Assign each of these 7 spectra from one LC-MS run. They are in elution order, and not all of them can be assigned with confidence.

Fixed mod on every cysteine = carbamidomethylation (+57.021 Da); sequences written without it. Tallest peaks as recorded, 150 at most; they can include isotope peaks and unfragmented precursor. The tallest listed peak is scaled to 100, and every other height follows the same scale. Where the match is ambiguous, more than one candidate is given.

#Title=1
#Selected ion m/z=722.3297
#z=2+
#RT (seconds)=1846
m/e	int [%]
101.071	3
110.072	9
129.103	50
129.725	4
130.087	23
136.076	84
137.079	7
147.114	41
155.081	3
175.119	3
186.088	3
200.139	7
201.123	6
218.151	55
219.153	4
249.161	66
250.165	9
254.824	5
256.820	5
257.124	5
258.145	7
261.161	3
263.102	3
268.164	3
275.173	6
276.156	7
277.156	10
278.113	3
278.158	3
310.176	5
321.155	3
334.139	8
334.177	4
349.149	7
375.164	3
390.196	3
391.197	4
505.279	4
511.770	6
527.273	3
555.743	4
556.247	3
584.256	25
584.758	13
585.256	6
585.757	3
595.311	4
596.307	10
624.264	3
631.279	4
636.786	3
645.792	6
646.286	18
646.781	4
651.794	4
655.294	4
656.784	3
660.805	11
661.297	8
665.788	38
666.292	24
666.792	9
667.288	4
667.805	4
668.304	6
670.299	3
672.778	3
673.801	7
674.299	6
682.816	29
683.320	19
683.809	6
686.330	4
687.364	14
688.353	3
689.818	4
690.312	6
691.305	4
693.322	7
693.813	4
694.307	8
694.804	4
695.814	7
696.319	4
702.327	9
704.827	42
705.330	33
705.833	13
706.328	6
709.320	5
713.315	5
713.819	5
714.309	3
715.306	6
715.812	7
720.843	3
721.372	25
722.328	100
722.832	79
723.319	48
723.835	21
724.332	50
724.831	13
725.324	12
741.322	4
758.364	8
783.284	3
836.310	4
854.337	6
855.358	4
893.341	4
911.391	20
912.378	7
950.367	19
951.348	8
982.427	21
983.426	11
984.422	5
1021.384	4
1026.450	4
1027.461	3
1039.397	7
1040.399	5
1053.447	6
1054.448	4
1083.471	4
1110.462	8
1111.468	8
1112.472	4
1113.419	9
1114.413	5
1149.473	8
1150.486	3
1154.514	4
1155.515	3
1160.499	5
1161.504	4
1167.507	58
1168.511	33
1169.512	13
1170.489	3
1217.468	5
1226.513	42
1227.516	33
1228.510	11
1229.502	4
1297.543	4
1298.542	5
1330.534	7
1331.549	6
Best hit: LYGGAAGEGAGGAGDAK with a sodium ion in place of a proton (+21.982 Da); the site is not settled
ID confidence: 0.90
Other candidates: none
What each peak is: precursor^2 (722.328); Y immonium (136.076); precursor^2+i (722.832); a2 (249.161); y15 (1167.507); y2 (218.151); y1-H2O (129.103); b15 (1226.513); y1 (147.114); y16^2 (665.788); b15+i (1227.516); y15+i (1168.511); y15^2 (584.256); y16^2+i (666.292); y1-NH3 (130.087); y12 (982.427); y11 (911.391); y15^2+i (584.758); y15+2i (1169.512); y12+i (983.426); b15+2i (1228.510); b2 (277.156); y16^2+2i (666.792); a2+i (250.165); y15-H2O (1149.473); b14 (1111.468); y14 (1110.462); y2-H2O (200.139); Y immonium+i (137.079); internal YGGA (349.149); y15^2+2i (585.256); y2-NH3 (201.123); y13 (1053.447); precursor-H2O^2 (713.315); precursor-H2O^2+i (713.819); b16+i (1298.542); internal GGAA (257.124); y12+2i (984.422); b3 (334.177); y13+i (1054.448); b16 (1297.543); b4 (391.197); y14^2 (555.743); b14+i (1112.472); y2+i (219.153); b15+3i (1229.502); y16^2+3i (667.288); b8 (741.322); y15^2+3i (585.757); b2+i (278.158); y16-H2O^2 (656.784); internal GGA (186.088); internal YGG (278.113); y15-H2O+i (1150.486); y4 (390.196); y14^2+i (556.247)

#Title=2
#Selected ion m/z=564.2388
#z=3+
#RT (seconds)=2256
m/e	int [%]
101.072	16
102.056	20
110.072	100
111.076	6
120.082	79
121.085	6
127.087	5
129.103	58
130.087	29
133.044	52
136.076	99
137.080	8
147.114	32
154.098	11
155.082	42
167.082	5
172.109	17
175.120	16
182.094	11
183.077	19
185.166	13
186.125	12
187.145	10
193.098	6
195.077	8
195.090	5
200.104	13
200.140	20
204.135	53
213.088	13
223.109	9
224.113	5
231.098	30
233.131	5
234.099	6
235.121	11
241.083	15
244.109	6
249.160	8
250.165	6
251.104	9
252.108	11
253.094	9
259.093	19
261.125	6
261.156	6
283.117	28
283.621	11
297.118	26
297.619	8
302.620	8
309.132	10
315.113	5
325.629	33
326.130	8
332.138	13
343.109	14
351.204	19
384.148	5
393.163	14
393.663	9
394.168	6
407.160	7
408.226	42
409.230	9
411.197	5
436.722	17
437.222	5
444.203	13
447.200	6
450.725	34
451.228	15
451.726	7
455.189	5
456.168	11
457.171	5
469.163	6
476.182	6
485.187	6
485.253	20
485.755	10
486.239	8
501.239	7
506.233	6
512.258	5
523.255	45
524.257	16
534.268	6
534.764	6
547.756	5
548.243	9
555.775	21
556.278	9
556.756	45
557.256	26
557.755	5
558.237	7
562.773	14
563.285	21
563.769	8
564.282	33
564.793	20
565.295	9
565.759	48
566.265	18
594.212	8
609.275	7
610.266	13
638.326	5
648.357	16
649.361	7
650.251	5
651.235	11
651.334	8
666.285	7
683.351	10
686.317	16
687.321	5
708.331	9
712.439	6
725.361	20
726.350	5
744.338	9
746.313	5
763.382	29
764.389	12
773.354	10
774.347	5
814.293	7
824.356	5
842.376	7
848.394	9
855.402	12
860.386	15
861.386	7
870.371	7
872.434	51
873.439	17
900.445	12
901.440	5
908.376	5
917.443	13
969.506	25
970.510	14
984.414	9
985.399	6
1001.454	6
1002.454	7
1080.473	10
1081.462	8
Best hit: QACGGHGYSSYN(+0.98)GFGK
ID confidence: 0.99
Other candidates: none
Mods: deamidation on N12; Mass error: +6.1 ppm; Backbone bonds with an ion: 12 of 15; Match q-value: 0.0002
What each peak is: H immonium (110.072); Y immonium (136.076); F immonium (120.082); y1-H2O (129.103); y2 (204.135); C(cam) immonium (133.044); y5 (523.255); y4 (408.226); b7-H2O^2 (325.629); y1 (147.114); y1-NH3 (130.087); b6-H2O^2 (297.118); y3 (351.204); b2-NH3 (183.077); a2 (172.109); y6 (686.317); a1 (101.072); y5+i (524.257); y8 (860.386); b3-NH3 (343.109); b2 (200.104); a3 (332.138); y2-H2O (186.125); b7-NH3 (651.235); internal GGH (252.108); b2-H2O (182.094); b5-H2O (456.168); y7 (773.354); internal GGHG (309.132); y10 (1080.473); internal YS-CO (223.109); y4+i (409.230); internal YS (251.104); Y immonium+i (137.080); b7-H2O^2+i (326.130); b6-NH3 (594.212); b6-H2O^2+i (297.619); y13^2 (666.285); precursor-H2O^3 (558.237); b8-NH3 (814.293); b8-H2O^2 (407.160); y11^2 (609.275); y8+i (861.386); y8-H2O (842.376); H immonium+i (111.076); F immonium+i (121.085); y5-NH3 (506.233); y14^2 (746.313); internal GH (195.090); y6+i (687.321); b7-H2O (650.251); b5-H2O+i (457.171)

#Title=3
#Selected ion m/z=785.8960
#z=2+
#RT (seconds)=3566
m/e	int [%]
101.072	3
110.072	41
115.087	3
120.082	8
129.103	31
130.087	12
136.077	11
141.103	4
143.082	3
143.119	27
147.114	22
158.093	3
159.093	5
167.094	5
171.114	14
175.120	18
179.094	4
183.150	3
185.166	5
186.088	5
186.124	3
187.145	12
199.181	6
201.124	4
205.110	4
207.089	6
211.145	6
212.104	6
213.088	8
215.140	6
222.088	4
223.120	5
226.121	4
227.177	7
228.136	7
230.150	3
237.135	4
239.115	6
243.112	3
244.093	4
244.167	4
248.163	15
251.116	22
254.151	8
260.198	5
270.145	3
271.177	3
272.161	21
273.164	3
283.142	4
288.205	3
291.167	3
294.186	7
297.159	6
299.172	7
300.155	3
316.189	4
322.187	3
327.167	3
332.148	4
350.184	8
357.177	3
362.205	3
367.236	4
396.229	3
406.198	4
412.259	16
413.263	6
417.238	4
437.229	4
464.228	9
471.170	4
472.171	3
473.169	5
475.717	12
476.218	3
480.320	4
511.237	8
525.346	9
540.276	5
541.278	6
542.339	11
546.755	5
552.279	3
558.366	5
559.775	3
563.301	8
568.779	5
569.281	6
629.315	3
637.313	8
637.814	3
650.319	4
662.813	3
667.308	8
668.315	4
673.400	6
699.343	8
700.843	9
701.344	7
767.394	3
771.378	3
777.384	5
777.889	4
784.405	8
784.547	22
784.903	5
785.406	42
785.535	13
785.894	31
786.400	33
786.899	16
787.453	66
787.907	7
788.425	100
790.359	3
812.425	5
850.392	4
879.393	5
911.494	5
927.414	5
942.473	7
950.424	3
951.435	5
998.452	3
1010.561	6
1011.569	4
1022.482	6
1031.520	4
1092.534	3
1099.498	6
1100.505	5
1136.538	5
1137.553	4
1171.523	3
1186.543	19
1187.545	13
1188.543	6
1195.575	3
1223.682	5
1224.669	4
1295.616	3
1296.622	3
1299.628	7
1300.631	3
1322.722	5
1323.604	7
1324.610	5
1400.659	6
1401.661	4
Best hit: GITISTAHVEYETK and a sodium ion in place of a proton (+21.982 Da), position not fixed by the fragments
ID confidence: 0.90
Other candidates: none
What each peak is: H immonium (110.072); precursor^2+i (786.400); y1-H2O (129.103); precursor^2 (785.894); a2 (143.119); y1 (147.114); b3 (272.161); y10 (1186.543); precursor^2+2i (786.899); y2 (248.163); b2 (171.114); y10+i (1187.545); y1-NH3 (130.087); Y immonium (136.077); y12^2 (700.843); b3-H2O (254.151); y12^2+i (701.344); y11 (1299.628); y10+2i (1188.543); y9 (1099.498); y12 (1400.659); y7 (927.414); y4 (540.276); precursor-NH3^2 (777.384); y9+i (1100.505); y11^2 (650.319); precursor-NH3^2+i (777.889); b4-H2O (367.236); y12+i (1401.661); b10 (1031.520); a3 (244.167); y11+i (1300.631); y2-H2O (230.150); y8 (998.452); y6 (790.359); b3+i (273.164)

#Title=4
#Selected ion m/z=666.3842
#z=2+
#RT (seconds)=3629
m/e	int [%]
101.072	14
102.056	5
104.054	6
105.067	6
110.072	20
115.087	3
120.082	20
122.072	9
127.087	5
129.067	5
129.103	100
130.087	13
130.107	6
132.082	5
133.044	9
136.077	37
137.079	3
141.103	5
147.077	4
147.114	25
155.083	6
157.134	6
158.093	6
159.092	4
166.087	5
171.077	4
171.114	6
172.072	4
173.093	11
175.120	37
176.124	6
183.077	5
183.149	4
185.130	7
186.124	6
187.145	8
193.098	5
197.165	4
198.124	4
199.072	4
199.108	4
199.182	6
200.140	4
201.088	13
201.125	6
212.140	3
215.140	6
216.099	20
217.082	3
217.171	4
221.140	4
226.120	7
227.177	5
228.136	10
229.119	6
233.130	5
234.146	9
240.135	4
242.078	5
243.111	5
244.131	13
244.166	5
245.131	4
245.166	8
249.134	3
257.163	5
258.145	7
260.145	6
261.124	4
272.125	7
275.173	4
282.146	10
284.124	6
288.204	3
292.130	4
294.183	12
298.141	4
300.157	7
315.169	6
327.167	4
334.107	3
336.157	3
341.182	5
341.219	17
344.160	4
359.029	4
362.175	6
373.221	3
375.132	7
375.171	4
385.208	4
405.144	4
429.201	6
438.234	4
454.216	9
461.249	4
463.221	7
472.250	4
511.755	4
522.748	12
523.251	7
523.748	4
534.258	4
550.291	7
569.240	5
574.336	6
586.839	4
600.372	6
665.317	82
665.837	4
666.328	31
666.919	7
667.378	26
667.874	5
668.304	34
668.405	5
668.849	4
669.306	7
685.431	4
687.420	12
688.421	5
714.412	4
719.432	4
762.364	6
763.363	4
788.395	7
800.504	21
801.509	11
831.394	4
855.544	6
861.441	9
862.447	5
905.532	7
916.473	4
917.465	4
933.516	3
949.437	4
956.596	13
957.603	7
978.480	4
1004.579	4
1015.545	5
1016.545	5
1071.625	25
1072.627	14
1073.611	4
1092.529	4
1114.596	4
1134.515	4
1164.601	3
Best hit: MKDGVILINTAR via the M+1 peak
ID confidence: 0.90
Other candidates: none
Mods: none; Backbone bonds with an ion: 7 of 11; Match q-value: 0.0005
What each peak is: y1 (175.120); y10 (1071.625); y7 (800.504); y10+i (1072.627); y9 (956.596); y6 (687.420); y7+i (801.509); y9+i (957.603); M immonium (104.054); y5 (574.336); y1-NH3 (158.093); b2 (260.145); y1+i (176.124); y6+i (688.421); b3 (375.171); y4 (461.249)

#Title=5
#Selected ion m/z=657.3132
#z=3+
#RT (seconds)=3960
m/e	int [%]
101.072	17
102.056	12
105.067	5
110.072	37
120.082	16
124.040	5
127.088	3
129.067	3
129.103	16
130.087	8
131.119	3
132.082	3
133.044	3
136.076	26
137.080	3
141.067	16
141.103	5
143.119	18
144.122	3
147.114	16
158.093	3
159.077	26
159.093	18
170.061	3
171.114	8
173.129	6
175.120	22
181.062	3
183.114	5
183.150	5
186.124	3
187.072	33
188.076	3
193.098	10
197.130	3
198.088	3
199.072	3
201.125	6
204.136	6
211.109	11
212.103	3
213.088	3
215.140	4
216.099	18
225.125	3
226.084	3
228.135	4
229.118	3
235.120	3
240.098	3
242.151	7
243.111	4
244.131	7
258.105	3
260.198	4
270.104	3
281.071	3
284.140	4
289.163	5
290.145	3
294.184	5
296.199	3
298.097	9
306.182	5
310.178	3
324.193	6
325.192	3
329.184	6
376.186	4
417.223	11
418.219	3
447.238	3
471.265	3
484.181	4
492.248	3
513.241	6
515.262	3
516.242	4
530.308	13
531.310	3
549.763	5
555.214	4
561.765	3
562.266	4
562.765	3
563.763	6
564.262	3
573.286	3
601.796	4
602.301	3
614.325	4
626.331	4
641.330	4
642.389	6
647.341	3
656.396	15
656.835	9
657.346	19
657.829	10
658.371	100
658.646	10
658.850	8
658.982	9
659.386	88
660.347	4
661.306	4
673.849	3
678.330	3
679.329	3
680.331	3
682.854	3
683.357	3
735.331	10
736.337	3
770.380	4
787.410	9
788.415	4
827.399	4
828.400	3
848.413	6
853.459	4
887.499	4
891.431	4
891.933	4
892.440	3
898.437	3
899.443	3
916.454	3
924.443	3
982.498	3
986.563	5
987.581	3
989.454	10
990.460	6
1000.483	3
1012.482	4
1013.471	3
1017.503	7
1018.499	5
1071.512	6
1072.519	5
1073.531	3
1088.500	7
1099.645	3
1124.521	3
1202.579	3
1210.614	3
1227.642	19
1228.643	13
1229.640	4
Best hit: GEAWCHPITEQEIQNR via the M+2 peak
ID confidence: 0.99
Other candidates: none
Mods: only the fixed ones; Backbone bonds with an ion: 10 of 15; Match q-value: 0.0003
What each peak is: H immonium (110.072); b2 (187.072); a2 (159.077); y1 (175.120); y10 (1227.642); W immonium (159.093); Q immonium (101.072); y10+i (1228.643); y4 (530.308); E immonium (102.056); y3 (417.223); y6 (787.410); y8 (1017.503); y2 (289.163); y8+i (1018.499); y14^2+i (891.933); y14^2 (891.431); internal WCH (484.181); y10^2 (614.325); y10+2i (1229.640); y6+i (788.415); y6-NH3 (770.380); internal AWCH (555.214); y14^2+2i (892.440); y4+i (531.310); C(cam) immonium (133.044); y7-H2O+i (899.443); y10-NH3 (1210.614); y7-H2O (898.437); y11^2+i (683.357); y8-NH3 (1000.483); y11^2 (682.854); y1-NH3 (158.093); y11-H2O^2 (673.849); b2+i (188.076); y7 (916.454); b3-H2O (240.098)

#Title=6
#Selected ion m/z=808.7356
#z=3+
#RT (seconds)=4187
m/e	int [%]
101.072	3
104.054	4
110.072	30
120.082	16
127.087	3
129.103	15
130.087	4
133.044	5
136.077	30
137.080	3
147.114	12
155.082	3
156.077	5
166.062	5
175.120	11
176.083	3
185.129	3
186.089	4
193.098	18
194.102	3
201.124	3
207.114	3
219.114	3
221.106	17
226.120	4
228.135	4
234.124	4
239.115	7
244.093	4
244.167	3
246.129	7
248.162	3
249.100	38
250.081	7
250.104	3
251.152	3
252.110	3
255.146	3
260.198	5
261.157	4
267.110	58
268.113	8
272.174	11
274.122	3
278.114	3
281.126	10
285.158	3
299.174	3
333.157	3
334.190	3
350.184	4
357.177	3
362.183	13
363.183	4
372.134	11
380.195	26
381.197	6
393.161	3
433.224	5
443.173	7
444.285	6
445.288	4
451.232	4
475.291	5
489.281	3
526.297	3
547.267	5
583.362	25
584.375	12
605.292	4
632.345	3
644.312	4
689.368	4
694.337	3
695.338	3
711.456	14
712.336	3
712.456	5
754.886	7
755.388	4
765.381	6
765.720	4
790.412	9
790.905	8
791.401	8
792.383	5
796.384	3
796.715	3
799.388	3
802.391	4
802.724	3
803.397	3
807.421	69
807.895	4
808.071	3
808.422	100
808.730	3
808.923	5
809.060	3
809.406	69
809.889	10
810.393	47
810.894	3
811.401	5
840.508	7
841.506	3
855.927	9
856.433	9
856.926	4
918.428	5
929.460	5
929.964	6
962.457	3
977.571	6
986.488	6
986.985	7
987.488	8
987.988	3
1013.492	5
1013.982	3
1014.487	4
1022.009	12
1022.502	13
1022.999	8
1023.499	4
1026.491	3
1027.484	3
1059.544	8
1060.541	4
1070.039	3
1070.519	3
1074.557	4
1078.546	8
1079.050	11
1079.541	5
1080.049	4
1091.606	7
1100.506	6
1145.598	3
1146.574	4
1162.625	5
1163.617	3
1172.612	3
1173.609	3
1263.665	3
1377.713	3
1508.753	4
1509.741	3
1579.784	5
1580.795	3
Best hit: EHLANFMAMNTANHEKPTLPR via the M+2 peak
ID confidence: 0.99
Other candidates: none
Mods: none; Backbone bonds with an ion: 17 of 20; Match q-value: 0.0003
What each peak is: b2 (267.110); b2-H2O (249.100); H immonium (110.072); b3 (380.195); y5 (583.362); F immonium (120.082); y6 (711.456); b3-H2O (362.183); y18^2+i (1022.502); y18^2 (1022.009); y19^2+i (1079.050); y2 (272.174); y1 (175.120); y14^2 (790.412); y15^2 (855.927); y15^2+i (856.433); y18^2+2i (1022.999); y19^2 (1078.546); y17^2+2i (987.488); b2+i (268.113); y17^2+i (986.985); y9 (1091.606); y7 (840.508); a2 (239.115); y13^2 (754.886); y8 (977.571); b3+i (381.197); y16^2+i (929.964); y17^2 (986.488); b5-H2O (547.267); b4-H2O (433.224); y6+i (712.456); y14 (1579.784); y10 (1162.625); y16^2 (929.460); y18-NH3^2 (1013.492); b3-H2O+i (363.183); b4^2 (226.120); y18^2+3i (1023.499); M immonium (104.054); b4 (451.232); y13 (1508.753); precursor-NH3^3 (802.391); internal AN (186.089); y12^2 (689.368); y13^2+i (755.388); y9-NH3 (1074.557); internal LA (185.129); y12 (1377.713); y10-NH3 (1145.598); internal LAN (299.174); b6 (712.336); b2-H2O+i (250.104); y17^2+3i (987.988); b6-H2O (694.337); internal NH (252.110); y11^2 (632.345); precursor-NH3^3+i (802.724); y14+i (1580.795); y11 (1263.665); internal NFM (393.161); y8^2 (489.281); y7+i (841.506); internal HL (251.152); y2-NH3 (255.146); precursor^3 (808.071); y19-NH3^2 (1070.039); b6-H2O+i (695.338); internal ANF (333.157)

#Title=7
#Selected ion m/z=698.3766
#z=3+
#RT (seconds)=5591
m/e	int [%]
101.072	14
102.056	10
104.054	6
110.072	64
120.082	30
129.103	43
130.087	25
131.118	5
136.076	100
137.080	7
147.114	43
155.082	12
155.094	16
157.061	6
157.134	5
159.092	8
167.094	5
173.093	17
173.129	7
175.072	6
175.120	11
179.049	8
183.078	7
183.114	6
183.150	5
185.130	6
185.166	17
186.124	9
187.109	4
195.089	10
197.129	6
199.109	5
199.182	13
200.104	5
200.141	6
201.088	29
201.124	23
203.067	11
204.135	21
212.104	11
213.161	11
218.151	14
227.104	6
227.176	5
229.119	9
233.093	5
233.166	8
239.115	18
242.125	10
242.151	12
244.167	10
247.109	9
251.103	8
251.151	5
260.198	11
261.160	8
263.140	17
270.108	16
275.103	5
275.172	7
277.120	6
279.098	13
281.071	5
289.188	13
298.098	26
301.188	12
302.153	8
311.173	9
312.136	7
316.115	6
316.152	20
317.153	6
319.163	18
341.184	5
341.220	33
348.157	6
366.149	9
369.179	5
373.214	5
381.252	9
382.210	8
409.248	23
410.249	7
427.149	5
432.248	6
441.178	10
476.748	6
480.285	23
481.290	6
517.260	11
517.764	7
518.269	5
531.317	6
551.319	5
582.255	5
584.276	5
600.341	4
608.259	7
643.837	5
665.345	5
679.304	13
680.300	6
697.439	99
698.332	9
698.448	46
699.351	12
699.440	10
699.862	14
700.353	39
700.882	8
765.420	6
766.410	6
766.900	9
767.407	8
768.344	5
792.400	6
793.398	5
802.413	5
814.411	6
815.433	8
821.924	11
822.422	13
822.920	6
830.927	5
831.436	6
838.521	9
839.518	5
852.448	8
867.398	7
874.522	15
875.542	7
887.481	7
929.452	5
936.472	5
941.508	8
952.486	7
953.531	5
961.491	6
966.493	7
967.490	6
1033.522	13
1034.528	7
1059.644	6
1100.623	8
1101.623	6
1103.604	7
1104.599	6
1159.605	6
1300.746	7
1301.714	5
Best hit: HCPNVAITVFDVRPLPEK via the M+1 peak
ID confidence: 0.70
Other candidates: none
What each peak is: H immonium (110.072); y1-H2O (129.103); y1 (147.114); F immonium (120.082); b2 (298.098); y1-NH3 (130.087); a2 (270.108); b6 (679.304); E immonium (102.056); y7 (838.521); y9 (1100.623); b5 (608.259); y11 (1300.746); y9+i (1101.623); b7 (792.400); y3 (373.214); b7+i (793.398); y7+i (839.518); y3^2 (187.109); y10^2 (600.341)

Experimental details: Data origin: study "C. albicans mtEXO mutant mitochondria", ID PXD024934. Sample species: Candida albicans. Recorded for this sample: material: isolated mitochondria; extract: FASP trypsin digest. Proteolysis: trypsin. For these measurements the instrument was LTQ Orbitrap Elite and fragmentation was done by HCD.